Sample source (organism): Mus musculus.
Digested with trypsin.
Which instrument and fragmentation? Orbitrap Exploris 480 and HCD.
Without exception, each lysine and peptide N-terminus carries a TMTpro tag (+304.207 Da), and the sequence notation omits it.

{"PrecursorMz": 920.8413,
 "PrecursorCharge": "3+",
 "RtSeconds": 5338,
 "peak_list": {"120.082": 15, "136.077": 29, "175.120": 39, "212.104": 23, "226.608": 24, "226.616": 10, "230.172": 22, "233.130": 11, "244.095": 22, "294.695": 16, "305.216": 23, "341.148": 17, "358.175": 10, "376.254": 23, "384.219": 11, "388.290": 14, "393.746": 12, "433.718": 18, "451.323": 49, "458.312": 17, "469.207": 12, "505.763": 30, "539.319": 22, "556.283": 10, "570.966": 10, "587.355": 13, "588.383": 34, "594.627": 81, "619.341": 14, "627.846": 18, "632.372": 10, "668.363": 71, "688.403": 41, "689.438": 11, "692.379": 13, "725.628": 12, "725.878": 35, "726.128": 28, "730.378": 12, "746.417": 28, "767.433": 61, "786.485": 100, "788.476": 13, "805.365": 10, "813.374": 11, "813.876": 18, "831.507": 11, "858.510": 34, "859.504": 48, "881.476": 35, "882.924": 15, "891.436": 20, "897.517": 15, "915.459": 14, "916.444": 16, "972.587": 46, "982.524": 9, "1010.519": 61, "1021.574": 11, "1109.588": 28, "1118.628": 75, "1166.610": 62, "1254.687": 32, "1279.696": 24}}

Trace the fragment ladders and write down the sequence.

The precursor at m/z 920.8413, charge 3+, has a neutral mass of 2759.502 Da.

y series, read from the C-terminus, starting from water plus a proton (19.018):
y1 451.323: +432.305 = K(+304.21)
y2 588.383: +137.060 = H
y3 689.438: +101.055 = T
y4 786.485: +97.047 = P
y? 1254.687: +468.202 = a stretch that the mass alone does not identify
Last y ion to MH+: 1505.82 = a stretch that the mass alone does not identify

The b ladder begins at 1.007 (a proton) and is read from the N-terminus:
b1 376.254: +375.247 = A with the terminal +304.21
b2 539.319: +163.065 = Y
b3 668.363: +129.044 = E
b4 767.433: +99.070 = V
b5 881.476: +114.043 = N
b6 1010.519: +129.043 = E
b7 1109.588: +99.069 = V
b8 1166.610: +57.022 = G
b9 1279.696: +113.086 = L/I

Given the precursor mass, the b ion at 1279.696 and the y ion at 1254.687 break bonds that are 227.13 apart: a gap, perhaps A + R, or L/I + N, or Q + V

These singly charged ions give only part of the sequence: AYEVNEVGL[227.13 Da][468.202 Da]PTHK. L stands for leucine or isoleucine, which have the same mass.

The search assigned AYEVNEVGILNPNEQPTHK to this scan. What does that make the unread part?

227.13 Da is LN, whose residues add up to 227.127.
468.202 Da is PNEQ, whose residues add up to 468.197.
Peptide mass: 2759.474 Da (calculated).

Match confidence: very high, 99%
Identified fragments:
786.485 → y4
668.363 → b3
1166.610 → b8
767.433 → b4
1010.519 → b6
451.323 → y1
881.476 → b5
588.383 → y2
1254.687 → y8
136.077 → immonium Y
1109.588 → b7
1279.696 → b9
305.216 → cleaved tag
376.254 → b1
212.104 → internal-NP
539.319 → b2
244.095 → internal-NE
627.846 → y8^2
341.148 → internal-PNE
294.695 → y2^2
897.517 → y5-NH3
393.746 → y4^2
469.207 → internal-PNEQ
689.438 → y3
982.524 → a6